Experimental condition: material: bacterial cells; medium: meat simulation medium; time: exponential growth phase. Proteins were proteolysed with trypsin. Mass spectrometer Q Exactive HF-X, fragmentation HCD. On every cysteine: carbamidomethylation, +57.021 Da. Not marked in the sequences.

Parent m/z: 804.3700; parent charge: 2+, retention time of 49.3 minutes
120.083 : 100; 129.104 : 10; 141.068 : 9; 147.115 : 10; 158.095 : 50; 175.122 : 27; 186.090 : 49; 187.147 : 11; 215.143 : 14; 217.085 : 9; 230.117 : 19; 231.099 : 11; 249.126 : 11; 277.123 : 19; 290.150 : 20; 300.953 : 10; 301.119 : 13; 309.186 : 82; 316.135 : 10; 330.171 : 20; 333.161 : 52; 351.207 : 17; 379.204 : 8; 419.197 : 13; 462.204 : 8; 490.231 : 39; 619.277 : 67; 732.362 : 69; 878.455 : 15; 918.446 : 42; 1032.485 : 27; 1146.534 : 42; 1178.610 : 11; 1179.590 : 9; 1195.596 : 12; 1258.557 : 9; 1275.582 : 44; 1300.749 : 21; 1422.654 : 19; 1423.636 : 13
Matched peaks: 175.122 y1, 290.150 y2, 419.197 y3, 490.231 y4, 619.277 y5, 732.362 y6, 918.446 y7, 1032.485 y8, 1146.534 y9, 1275.582 y10, 1422.654 y11, 186.090 b2, 333.161 b3, 462.204 b4, 1258.557 y10-NH3, 316.135 b3-NH3, 158.095 a2, 249.126 internal-FE-CO, 277.123 internal-FE, 120.083 immonium F
Putative peptide: NAFENNWIEAEDR (99%)
Molecular formula: C69H98N20O25; Monoisotopic mass: 1606.7012 Da; Cleavages seen: 11 of 12; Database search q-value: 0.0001; Measured neutral mass: 1606.725 Da; Order not fixed by the main ion series: N1-A2